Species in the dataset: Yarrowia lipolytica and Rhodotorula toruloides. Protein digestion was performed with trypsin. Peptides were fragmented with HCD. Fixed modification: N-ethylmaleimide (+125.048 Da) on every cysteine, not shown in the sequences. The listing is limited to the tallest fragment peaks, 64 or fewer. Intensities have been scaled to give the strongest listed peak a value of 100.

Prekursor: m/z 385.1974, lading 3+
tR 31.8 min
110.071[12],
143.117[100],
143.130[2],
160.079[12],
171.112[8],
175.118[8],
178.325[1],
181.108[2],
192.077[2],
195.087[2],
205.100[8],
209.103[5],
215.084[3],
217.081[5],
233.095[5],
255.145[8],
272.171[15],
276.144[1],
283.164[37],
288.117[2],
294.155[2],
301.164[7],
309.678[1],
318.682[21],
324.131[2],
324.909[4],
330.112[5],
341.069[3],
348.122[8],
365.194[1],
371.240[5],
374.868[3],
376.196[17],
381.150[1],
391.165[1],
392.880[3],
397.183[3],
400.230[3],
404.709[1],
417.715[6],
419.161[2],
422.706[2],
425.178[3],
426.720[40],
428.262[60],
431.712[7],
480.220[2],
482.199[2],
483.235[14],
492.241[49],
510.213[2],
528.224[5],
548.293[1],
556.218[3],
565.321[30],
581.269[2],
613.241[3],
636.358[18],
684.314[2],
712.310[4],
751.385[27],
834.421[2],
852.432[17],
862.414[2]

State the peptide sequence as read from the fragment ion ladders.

Precursor record: m/z 385.1974 | charge 3+ | neutral mass 1152.570 Da.

y ladder from the C-terminus, baseline water + proton = 19.018:
y1 175.118: +156.100 = R
y2 272.171: +97.053 = P
y3 371.240: +99.069 = V
y4 428.262: +57.022 = G
y5 565.321: +137.059 = H
y6 636.358: +71.037 = A
y7 751.385: +115.027 = D
y8 852.432: +101.047 = T
From the last y ion to the intact peptide (MH+): 301.15 = a gap, left open

Result: {301.15}TDAHGVPR, incomplete where a mass is shown.

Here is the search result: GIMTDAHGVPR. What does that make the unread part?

301.15 = GIM (calculated 301.146)
Its calculated mass is 1152.571 Da, and the precursor gives 1152.570.

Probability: 0.99
Peaks accounted for:
Imm-H: 110.071
a2: 143.117
b2: 171.112
y1: 175.118
int AH-CO: 181.108
int HG: 195.087
int MT-CO: 205.100
int AH: 209.103
int MT-H2O: 215.084
int TD: 217.081
int MT: 233.095
y2-NH3: 255.145
y2: 272.171
y5 2+: 283.164
int TDA: 288.117
int HGV: 294.155
y6 2+: 318.682
int DAH: 324.131
int MTD-H2O: 330.112
int MTD: 348.122
int AHGV: 365.194
y3: 371.240
y7 2+: 376.196
int DAHG: 381.150
y8-H2O 2+: 417.715
int MTDA: 419.161
int TDAH: 425.178
y8 2+: 426.720
y4: 428.262
y9-H2O 2+: 483.235
y9 2+: 492.241
y5-NH3: 548.293
y5: 565.321
y6: 636.358
y7: 751.385
y8-H2O: 834.421
y8: 852.432